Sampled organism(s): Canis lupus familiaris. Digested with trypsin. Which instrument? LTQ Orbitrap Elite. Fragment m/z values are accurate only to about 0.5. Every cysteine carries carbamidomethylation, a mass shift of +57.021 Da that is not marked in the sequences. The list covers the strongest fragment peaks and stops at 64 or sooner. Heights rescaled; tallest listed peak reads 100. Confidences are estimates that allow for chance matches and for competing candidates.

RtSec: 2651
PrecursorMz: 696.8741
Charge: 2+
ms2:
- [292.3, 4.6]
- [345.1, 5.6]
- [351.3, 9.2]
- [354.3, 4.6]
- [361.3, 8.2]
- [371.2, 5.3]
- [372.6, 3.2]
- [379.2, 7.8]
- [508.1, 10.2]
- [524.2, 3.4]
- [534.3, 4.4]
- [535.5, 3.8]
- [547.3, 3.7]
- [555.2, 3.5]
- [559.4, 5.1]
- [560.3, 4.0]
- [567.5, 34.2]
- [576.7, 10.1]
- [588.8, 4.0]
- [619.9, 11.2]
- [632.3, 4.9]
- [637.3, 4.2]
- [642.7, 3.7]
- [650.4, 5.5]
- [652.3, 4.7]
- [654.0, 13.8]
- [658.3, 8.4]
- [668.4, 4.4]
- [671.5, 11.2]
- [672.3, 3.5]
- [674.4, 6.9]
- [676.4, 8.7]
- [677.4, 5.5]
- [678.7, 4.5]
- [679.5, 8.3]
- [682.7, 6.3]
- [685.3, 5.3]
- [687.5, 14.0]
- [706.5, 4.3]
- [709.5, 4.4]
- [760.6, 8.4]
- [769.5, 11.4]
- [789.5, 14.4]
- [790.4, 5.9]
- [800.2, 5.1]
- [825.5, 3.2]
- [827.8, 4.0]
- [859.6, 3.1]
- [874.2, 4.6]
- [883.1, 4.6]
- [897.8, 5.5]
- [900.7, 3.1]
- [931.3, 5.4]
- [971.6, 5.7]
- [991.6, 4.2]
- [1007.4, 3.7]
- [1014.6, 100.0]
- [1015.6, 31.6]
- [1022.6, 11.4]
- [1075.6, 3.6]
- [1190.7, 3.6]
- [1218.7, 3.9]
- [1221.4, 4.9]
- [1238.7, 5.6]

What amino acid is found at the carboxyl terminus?
R, arginine.

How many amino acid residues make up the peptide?
Peptide length = 13 residues.

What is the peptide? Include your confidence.
GPSHPQGVVYPVR (almost certain, 99%)

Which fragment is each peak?
351.3 = a4 | 354.3 = y3-NH3 | 361.3 = b4-H2O | 371.2 = y3 | 379.2 = b4 | 508.1 = y9^2 | 534.3 = y4 | 576.7 = y10^2 | 619.9 = y11^2 | 668.4 = y12^2 | 760.6 = b8 | 789.5 = y7 | 790.4 = y7+i | 859.6 = b9 | 1014.6 = y9 | 1015.6 = y9+i | 1022.6 = b10 | 1218.7 = b12 | 1238.7 = y11

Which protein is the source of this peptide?
Basement membrane-specific heparan sulfate proteoglycan core protein (HSPG2, A0A8C0RAX9), residues 2477 to 2489 (not unique: other genes encoding it, 1).

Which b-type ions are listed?
b4, b8, b9, b10 and b12.